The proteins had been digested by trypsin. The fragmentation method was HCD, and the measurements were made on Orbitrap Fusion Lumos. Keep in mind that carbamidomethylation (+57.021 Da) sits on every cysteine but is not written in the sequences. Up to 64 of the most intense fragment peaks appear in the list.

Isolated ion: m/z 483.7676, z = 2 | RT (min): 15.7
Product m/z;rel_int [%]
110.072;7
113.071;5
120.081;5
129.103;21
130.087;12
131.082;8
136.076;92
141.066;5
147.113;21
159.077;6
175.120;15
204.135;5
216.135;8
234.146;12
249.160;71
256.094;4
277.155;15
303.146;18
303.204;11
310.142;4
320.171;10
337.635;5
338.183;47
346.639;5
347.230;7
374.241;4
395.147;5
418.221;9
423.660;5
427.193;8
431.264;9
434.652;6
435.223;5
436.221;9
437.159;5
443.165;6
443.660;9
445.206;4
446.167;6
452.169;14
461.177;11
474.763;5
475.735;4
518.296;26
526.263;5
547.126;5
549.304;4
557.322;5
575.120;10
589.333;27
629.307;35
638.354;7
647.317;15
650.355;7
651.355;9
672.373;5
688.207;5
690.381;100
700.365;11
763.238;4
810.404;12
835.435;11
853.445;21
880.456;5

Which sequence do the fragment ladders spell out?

Given a precursor m/z of 483.7676 and a charge of 2+, the neutral mass equals 965.521 Da.

Stepping through the y ions from the C-terminus, beginning from water plus a proton (19.018):
y1 147.113: +128.095 = K
y? 303.204: +156.091 = a gap that may be R, or G + V (this step gives no order)
y? 374.241: +71.037 = A
y? 431.264: +57.023 = G
y? 518.296: +87.032 = S
y? 589.333: +71.037 = A
y? 690.381: +101.048 = T
y? 853.445: +163.064 = Y
Gap from the last y ion to MH+: 113.08 = L/I

Partial sequence: LYTASGA[156.091]K. Leu and Ile weigh the same, so both are written L.

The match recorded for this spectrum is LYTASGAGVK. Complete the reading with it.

156.091: GV, 156.090 by calculation
Peptide mass: 965.518 Da (calculated).

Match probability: 99%
Peak identities: y1-H2O+ = 129.103; y1-NH3+ = 130.087; internal AS-CO = 131.082; imm. Y = 136.076; internal AS-H2O = 141.066; y1+ = 147.113; internal AS = 159.077; y5++ = 216.135; a2+ = 249.160; b2+ = 277.155; y3+ = 303.204; y4+ = 374.241; y9-H2O++ = 418.221; y5+ = 431.264; p-H2O++ = 474.763; y6+ = 518.296; y7+ = 589.333; y8-H2O+ = 672.373; y8+ = 690.381; y9-H2O+ = 835.435; y9+ = 853.445